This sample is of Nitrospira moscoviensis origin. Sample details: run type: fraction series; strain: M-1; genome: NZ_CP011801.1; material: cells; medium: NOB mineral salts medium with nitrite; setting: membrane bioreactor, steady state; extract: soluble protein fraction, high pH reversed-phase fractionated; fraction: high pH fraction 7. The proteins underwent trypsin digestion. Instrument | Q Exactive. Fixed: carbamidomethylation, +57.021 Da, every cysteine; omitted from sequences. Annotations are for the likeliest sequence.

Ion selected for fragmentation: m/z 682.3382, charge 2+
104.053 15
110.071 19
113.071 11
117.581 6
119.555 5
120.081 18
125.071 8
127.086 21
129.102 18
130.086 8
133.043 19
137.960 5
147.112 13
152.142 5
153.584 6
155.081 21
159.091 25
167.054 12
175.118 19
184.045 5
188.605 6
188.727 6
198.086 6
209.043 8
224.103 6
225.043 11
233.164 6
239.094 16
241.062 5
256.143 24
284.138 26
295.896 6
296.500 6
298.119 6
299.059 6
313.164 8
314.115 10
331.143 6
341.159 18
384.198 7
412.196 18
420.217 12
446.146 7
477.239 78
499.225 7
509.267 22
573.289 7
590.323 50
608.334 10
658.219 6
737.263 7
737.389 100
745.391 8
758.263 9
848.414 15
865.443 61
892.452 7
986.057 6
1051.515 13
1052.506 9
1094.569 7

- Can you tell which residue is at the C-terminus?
  The residue is arginine (R).

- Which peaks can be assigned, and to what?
  y1 = 175.118, y4 = 420.217, y5 = 477.239, y6 = 590.323, y7 = 737.389, y8 = 865.443, y9 = 1051.515, b5 = 499.225, y6-NH3 = 573.289, y8-NH3 = 848.414, b3-H2O = 198.086, internal GP-CO = 127.086, internal GP = 155.081, internal PW-CO = 256.143, internal PW = 284.138, internal GPW = 341.159, internal PWQ = 412.196, F immonium = 120.081, W immonium = 159.091

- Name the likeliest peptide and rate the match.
  ASGPWQFIGSTGR
ID confidence: 0.99

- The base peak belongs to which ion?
  m/z 737.389, ion y7, the last 7 residues (FIGSTGR), charge 1+.

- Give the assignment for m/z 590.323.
  The peak at m/z 590.323 belongs to y6, i.e. the last 6 residues (IGSTGR), charge 1+.

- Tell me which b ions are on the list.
  b5.